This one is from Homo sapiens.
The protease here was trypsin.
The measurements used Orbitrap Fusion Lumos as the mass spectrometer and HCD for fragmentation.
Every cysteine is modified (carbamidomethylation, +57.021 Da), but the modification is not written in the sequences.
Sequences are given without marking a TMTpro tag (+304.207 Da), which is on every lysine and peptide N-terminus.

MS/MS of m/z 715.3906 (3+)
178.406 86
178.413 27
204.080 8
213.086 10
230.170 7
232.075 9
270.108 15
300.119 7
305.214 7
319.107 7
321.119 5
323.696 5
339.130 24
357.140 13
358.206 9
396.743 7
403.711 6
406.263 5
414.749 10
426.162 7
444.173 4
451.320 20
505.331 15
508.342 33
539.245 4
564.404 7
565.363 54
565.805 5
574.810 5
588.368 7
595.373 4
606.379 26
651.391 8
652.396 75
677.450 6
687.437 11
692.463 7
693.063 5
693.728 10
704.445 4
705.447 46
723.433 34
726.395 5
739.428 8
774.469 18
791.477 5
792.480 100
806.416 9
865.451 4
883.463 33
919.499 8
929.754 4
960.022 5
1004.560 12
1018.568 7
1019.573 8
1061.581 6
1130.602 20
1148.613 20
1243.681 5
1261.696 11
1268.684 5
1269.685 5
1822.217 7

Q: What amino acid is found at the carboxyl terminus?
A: Lysine, written K.

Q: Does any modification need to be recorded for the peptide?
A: Nope.

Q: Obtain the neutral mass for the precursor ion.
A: From (m/z − 1.00728) × 3 we get 2143.150 Da.

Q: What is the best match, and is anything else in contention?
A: TVTVSPDGSLCASGGK, secure, 99%

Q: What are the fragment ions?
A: 204.080: int CA-CO; 213.086: int PD; 232.075: int CA; 270.108: int PDG; 300.119: int SPD; 305.214: tag ion; 319.107: int CAS; 357.140: int SPDG; 406.263: b1; 451.320: y1; 505.331: b2; 508.342: y2; 565.363: y3; 588.368: b3-H2O; 606.379: b3; 652.396: y4; 677.450: a4; 687.437: b4-H2O; 705.447: b4; 723.433: y5; 774.469: b5-H2O; 792.480: b5; 865.451: y6-H2O; 883.463: y6; 1004.560: b7; 1061.581: b8; 1130.602: b9-H2O; 1148.613: b9; 1243.681: b10-H2O; 1261.696: b10

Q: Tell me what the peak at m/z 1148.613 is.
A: m/z 1148.613 is identified as b9, representing the first 9 residues (TVTVSPDGS), charge 1+.

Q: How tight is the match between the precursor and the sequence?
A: The m/z calculates to 715.3886, so the error is +2.8 ppm.

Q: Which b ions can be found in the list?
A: b1, b2, b3, b4, b5, b7, b8, b9 and b10.

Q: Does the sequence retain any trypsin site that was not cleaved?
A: None present.